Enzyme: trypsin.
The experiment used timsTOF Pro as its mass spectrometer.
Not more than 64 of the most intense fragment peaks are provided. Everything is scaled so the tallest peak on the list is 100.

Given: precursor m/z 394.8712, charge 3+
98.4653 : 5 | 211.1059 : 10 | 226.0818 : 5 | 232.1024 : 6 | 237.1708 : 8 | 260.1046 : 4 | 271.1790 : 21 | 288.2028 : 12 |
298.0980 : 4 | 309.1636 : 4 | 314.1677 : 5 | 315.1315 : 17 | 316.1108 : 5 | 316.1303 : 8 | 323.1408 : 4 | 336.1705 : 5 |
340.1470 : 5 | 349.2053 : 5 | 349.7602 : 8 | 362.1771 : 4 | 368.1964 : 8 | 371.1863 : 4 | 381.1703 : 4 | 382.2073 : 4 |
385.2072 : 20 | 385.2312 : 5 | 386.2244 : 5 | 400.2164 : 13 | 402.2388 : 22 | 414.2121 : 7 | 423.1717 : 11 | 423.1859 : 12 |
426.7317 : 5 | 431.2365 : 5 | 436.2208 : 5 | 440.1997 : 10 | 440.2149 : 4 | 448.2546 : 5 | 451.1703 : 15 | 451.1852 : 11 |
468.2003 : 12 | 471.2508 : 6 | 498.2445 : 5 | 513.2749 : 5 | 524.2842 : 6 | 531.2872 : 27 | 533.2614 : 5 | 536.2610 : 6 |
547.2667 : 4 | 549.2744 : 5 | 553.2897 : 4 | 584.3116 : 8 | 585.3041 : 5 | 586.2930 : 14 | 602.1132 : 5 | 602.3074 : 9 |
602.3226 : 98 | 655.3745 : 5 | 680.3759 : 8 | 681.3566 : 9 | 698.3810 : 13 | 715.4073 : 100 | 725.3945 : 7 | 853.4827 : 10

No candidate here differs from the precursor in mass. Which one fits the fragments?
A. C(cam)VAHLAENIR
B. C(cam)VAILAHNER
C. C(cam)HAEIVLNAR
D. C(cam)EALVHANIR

The answer is A. Matched b and y ions per candidate: 8 for A, 2 for B, 1 for C and 2 for D.

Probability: 99%
Ion assignments:
* 715.4073 = y6
* 602.3226 = y5
* 531.2872 = y4
* 402.2388 = y3
* 271.1790 = y2-NH3
* 698.3810 = y6-NH3
* 468.2003 = b4
* 288.2028 = y2
* 584.3116 = y5-H2O
* 349.2053 = y6-H2O 2+
* 314.1677 = int. LAE
* 426.7317 = y7 2+
* 585.3041 = y5-NH3
* 513.2749 = y4-H2O
* 260.1046 = b2